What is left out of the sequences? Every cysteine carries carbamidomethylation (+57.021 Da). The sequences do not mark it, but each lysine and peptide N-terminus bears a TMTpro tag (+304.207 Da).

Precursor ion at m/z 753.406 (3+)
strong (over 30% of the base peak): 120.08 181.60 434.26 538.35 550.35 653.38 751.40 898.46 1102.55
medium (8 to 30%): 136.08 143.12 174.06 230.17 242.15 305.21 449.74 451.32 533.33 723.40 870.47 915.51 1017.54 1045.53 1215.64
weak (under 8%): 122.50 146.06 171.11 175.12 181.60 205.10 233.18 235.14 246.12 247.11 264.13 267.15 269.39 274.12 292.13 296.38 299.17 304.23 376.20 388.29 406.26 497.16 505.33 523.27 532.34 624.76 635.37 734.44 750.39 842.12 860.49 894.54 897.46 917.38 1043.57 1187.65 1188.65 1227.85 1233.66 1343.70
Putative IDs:
* EVW(+31.99)FFGLQYVDSK, probability 90%
Modifications: dioxidation on W3
Formula: C95[13C]14H158N18[15N]4O29
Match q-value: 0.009
Source protein: Radixin (Rdx, P26043)
Position in protein: 41-53
Protein's organism: Mus musculus
Neutral mass: 2257.196 Da
Order taken from the database: Y9-V10
Assigned peaks:
y1 451.32
y2 538.35
y3 653.38
y5 915.51
y6 1043.57
b1 434.26
b2 533.33
b3 751.40
b4 898.46
b5 1045.53
b6 1102.55
b7 1215.64
b8 1343.70
y3-H2O 635.37
y4-H2O 734.44
a1 406.26
a2 505.33
a3 723.40
a4 870.47
a5 1017.54
a7 1187.65
internal-GL-CO 143.12
internal-GL 171.11
internal-FG 205.10
internal-LQ 242.15
internal-QY-CO 264.13
internal-QY 292.13
internal-GLQ 299.17
immonium F 120.08
immonium Y 136.08
cleaved tag 305.21
a7 13C 1188.65

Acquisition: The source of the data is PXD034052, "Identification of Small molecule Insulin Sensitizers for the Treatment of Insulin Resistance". In terms of species, the sample is from Mus musculus. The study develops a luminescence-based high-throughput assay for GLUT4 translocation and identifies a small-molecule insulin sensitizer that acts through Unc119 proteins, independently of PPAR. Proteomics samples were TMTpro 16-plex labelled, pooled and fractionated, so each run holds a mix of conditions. Conditions of this sample: multiplex: pooled TMTpro-16plex channels of mixed experimental conditions. Protein digestion was performed with trypsin. Spectra from Orbitrap Eclipse, fragmentation method HCD.